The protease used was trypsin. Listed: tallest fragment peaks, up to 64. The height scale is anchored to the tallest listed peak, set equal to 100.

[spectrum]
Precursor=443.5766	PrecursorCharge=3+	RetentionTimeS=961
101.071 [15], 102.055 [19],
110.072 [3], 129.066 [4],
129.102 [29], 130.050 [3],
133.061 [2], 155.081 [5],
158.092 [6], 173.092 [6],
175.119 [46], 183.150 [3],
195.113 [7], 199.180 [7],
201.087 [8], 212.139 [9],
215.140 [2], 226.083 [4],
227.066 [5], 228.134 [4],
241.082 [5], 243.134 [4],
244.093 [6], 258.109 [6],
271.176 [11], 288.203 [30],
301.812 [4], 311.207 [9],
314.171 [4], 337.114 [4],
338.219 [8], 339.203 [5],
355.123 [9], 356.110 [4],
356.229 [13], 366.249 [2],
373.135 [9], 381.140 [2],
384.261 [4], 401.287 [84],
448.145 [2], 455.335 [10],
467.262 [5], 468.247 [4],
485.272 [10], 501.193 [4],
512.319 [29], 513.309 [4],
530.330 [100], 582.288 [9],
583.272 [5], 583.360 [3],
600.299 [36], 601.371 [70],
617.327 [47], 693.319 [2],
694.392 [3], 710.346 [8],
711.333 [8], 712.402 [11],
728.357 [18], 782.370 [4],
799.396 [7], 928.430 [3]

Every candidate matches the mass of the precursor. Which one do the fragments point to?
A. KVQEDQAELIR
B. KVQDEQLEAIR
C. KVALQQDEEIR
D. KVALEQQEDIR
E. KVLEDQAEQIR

Selected: A, KVQEDQAELIR. The counts of b and y ions that match are 11 for A, 6 for B, 2 for C, 2 for D and 2 for E.

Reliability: high
Peak labels: immonium Q 101.071, immonium E 102.055, y1-NH3 158.092, internal AE-CO 173.092, y1 175.119, internal AE 201.087, internal EL-CO 215.140, internal VQ 228.134, internal EL 243.134, internal DQ 244.093, internal QE 258.109, y2-NH3 271.176, y2 288.203, internal AEL 314.171, b3-H2O 338.219, b3-NH3 339.203, internal QED-H2O 355.123, b3 356.229, internal QED 373.135, y3-NH3 384.261, y3 401.287, b4-H2O 467.262, b4-NH3 468.247, b4 485.272, internal QEDQ 501.193, y4-H2O 512.319, y4 530.330, b5-H2O 582.288, b5-NH3 583.272, y5-H2O 583.360, b5 600.299, y5 601.371, b6-H2O 710.346, b6-NH3 711.333, y6-NH3 712.402, b6 728.357, b7-NH3 782.370, b7 799.396, b8 928.430